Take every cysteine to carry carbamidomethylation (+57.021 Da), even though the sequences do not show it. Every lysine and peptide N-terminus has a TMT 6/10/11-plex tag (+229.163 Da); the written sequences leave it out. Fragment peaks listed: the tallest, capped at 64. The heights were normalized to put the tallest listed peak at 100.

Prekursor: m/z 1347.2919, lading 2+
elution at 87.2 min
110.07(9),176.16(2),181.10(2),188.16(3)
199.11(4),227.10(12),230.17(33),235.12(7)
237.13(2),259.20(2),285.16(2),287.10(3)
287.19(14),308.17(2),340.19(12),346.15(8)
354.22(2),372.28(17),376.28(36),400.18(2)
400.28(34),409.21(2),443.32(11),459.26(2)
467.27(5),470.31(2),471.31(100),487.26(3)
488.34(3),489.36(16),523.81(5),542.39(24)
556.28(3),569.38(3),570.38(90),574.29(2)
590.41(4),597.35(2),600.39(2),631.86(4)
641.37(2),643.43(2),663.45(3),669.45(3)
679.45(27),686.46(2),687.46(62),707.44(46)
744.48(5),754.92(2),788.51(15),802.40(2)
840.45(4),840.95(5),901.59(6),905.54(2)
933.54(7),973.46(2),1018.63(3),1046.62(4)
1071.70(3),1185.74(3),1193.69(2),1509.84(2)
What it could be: {"GIAVHPELFSIDNGLLTPTLK": "99%"}
Modifications: only the fixed ones | Chemical formula: C119[13C]8H207N27[15N]2O34 | Theoretical neutral mass: 2692.5569 Da | Source protein: Long-chain-fatty-acid--CoA ligase 1 (Acsl1, P41216) | Stretches of unproven order: P6-E7, S10-D12
Explained peaks:
mz,ion
376.28,y1
489.36,y2
590.41,y3
687.46,y4
788.51,y5
901.59,y6
1071.70,y8
1185.74,y9
287.19,b1
400.28,b2
471.31,b3
570.38,b4
707.44,b5
933.54,b7
1046.62,b8
1193.69,b9
754.92,b12²⁺
840.45,b14²⁺
669.45,y4-H2O
631.86,b10-H2O²⁺
259.20,a1
372.28,a2
443.32,a3
542.39,a4
679.45,a5
905.54,a7
1018.63,a8
181.10,internal TP-H2O
199.11,internal TP
227.10,internal PE
235.12,internal HP
237.13,internal VH
285.16,internal NGL
287.10,internal DNG
308.17,internal AVH
340.19,internal PEL
400.18,internal IDNG
487.26,internal PELF
574.29,internal PELFS
110.07,Imm-H
230.17,whole tag
840.95,b14²⁺ iso1

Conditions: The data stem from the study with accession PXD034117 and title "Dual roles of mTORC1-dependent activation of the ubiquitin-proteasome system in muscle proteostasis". Origin (species): Mus musculus. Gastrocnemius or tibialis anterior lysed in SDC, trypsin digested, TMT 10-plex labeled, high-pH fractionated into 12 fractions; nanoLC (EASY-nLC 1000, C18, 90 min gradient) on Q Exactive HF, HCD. Experimental condition: material: skeletal muscle. The peptides come from proteins digested with trypsin. Instrument of acquisition: Q Exactive HF.